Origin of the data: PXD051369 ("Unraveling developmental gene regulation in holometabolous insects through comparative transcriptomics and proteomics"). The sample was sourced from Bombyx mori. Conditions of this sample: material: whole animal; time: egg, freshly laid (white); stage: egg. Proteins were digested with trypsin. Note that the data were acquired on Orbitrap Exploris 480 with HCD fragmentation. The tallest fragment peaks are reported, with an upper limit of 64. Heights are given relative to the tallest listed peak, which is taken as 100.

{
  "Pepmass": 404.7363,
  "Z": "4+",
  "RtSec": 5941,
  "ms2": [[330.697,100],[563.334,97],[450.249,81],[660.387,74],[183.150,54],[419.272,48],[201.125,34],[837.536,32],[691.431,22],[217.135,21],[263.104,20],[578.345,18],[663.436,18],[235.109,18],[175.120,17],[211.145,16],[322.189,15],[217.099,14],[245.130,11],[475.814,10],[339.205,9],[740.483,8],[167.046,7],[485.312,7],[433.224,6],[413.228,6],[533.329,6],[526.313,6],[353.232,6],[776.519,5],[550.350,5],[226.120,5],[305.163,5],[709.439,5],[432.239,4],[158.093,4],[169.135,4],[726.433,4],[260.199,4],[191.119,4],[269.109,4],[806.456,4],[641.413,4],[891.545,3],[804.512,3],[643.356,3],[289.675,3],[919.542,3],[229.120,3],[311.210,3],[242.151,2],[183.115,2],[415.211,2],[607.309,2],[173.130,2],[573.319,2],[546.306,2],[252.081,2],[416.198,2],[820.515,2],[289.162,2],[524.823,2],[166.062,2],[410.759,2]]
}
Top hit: GLMHPQLLSILTHR
Reliability: 90%
Modifications: none
Molecular formula: C72H122N22O18S
Precursor error: +8.2 ppm
Explained intensity: 4%
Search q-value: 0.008
Observed mass: 1614.916 Da
Residues whose order the peaks leave open: G1-L8, S9-I10, T12-H13
Explained peaks:
158.093,y1-NH3
175.120,y1
413.228,y3
526.313,y4
726.433,y6